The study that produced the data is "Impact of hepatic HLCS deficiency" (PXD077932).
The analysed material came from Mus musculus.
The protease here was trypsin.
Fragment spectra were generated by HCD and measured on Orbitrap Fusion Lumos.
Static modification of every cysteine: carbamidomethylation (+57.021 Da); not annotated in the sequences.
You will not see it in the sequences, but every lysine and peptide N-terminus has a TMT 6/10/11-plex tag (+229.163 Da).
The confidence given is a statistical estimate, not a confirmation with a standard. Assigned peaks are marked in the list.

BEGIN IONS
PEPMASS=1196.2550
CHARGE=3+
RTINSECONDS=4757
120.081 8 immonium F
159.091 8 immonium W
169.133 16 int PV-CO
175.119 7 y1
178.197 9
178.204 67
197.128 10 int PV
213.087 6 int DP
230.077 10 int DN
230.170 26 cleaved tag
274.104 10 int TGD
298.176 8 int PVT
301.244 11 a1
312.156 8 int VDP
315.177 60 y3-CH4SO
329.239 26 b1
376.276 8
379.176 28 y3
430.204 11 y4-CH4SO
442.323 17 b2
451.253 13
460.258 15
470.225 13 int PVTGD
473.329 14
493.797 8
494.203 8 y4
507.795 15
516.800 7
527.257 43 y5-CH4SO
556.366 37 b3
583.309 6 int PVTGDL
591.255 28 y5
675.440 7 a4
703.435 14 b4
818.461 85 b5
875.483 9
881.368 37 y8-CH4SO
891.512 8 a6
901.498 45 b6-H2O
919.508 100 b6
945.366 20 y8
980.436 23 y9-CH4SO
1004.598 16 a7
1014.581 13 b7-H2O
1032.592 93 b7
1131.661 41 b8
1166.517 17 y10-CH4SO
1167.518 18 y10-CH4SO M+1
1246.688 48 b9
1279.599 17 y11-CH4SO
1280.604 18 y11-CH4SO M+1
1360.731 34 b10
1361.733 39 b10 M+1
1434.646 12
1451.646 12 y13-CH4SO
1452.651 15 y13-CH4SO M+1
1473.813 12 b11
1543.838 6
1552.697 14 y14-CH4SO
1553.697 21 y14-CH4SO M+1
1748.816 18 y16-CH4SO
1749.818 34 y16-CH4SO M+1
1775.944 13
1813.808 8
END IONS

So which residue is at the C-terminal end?
Arginine, symbol R.

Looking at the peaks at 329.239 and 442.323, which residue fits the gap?
The match is leucine or isoleucine (L/I): gap 113.084, residue mass 113.084.

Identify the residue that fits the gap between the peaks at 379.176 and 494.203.
Subtraction gives 115.027, which matches the residue mass of asparagine (N) with deamidation (115.027).

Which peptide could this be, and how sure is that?
VLNFDTLVDNISVDPVTGDLWVGCHPN(+0.98)GM(+15.99)R
Confidence in the match: near certain, 99%

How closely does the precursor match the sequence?
With a calculated m/z of 1196.2551, the error comes to -0.1 ppm.

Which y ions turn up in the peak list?
y1, y3, y4, y5 and y8.

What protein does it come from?
Serum paraoxonase/arylesterase 1 (Pon1, P52430), residues 261 to 290.

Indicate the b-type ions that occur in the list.
b1, b2, b3, b4, b5, b6, b7, b8, b9, b10 and b11.